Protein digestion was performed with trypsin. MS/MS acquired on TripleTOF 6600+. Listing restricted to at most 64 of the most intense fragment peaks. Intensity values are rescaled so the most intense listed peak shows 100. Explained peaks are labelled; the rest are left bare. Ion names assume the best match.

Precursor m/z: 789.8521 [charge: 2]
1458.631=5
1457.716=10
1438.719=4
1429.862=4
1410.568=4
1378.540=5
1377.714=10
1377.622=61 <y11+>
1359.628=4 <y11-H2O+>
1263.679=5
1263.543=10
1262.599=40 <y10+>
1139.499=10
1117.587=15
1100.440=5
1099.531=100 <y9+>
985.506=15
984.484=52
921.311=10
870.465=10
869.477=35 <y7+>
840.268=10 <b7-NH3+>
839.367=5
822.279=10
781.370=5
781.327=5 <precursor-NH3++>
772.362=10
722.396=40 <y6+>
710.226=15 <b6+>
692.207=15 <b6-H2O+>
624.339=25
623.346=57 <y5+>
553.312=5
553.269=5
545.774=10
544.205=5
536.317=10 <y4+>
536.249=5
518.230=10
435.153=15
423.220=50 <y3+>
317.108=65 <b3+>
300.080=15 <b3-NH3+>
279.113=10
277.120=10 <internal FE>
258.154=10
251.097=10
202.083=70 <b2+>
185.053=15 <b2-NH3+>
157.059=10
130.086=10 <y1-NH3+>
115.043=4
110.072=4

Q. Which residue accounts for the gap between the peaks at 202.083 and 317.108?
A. Delta = 115.025; match: aspartate (D) (residue mass 115.027).

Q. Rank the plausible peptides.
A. SNDYDDFVSIFEK, 0.99

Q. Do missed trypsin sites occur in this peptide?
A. No site was missed.